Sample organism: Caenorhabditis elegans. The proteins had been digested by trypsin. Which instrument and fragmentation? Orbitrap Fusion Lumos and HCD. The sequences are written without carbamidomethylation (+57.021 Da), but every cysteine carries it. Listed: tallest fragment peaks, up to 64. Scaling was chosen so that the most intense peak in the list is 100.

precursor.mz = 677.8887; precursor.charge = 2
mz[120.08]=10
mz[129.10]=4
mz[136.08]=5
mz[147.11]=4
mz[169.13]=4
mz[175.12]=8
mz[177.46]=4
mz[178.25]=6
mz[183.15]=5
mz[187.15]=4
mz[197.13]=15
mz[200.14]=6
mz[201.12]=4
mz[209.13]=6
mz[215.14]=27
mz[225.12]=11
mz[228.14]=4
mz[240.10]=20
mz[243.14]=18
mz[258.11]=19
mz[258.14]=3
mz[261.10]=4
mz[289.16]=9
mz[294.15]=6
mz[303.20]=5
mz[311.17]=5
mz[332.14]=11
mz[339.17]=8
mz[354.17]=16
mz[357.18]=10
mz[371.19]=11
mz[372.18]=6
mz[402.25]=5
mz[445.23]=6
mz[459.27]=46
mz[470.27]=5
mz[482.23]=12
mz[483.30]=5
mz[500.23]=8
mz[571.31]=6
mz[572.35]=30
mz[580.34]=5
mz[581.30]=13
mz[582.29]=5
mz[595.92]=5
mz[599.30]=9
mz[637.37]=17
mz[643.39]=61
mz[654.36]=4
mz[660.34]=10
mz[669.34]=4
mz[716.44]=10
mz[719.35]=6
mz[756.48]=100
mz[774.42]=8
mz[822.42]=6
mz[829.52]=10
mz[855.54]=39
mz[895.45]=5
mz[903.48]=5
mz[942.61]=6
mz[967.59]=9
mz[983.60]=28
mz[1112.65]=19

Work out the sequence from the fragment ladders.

The precursor is at m/z 677.8887, its charge is 2+, and its neutral mass is 1353.763 Da.

y-ion ladder, read starting at the C-terminus, from H2O plus a proton (19.018):
y1 175.12: +156.10 = R
y(n) 289.16: +114.04 = tentatively N, or G + G
y(n) 402.25: +113.09 = L/I
y(n) 459.27: +57.02 = G
y(n) 572.35: +113.08 = L/I
y(n) 643.39: +71.04 = A
y(n) 756.48: +113.09 = L/I
y(n) 855.54: +99.06 = V
y(n) 983.60: +128.06 = Q
y(n) 1112.65: +129.05 = E
What is left from the last y ion to MH+: 242.12 = perhaps E + L/I, or K + N, or N + Q (order unknown)

b series, reading in from the N-terminus, initial value a proton (1.007):
b2 243.14: +242.13 = perhaps E + L/I, or K + N (order unknown)
b3 372.18: +129.04 = E
b4 500.23: +128.05 = Q
b5 599.30: +99.07 = V

Combined: [gap 242.13]EQVLALGL[gap 114.04]R. These steps give only the mass of each gap. L is written for L/I.

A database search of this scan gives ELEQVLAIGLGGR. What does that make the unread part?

Gap 242.13 -> EL (242.127)
Gap 114.04 -> GG (114.043)
The whole peptide comes to 1353.762 Da, against 1353.763 measured.

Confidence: 99%
Ion assignments:
175.12 y(1)
200.14 internal QV-28
215.14 a(2)
225.12 b(2)-18
228.14 internal QV
240.10 internal EQ-18
243.14 b(2)
258.11 internal EQ
289.16 y(3)
339.17 internal EQV-18
354.17 b(3)-18
357.18 internal EQV
371.19 internal LEQ
372.18 b(3)
402.25 y(4)
459.27 y(5)
470.27 internal LEQV
482.23 b(4)-18
500.23 b(4)
571.31 a(5)
572.35 y(6)
581.30 b(5)-18
599.30 b(5)
643.39 y(7)
756.48 y(8)
855.54 y(9)
983.60 y(10)
1112.65 y(11)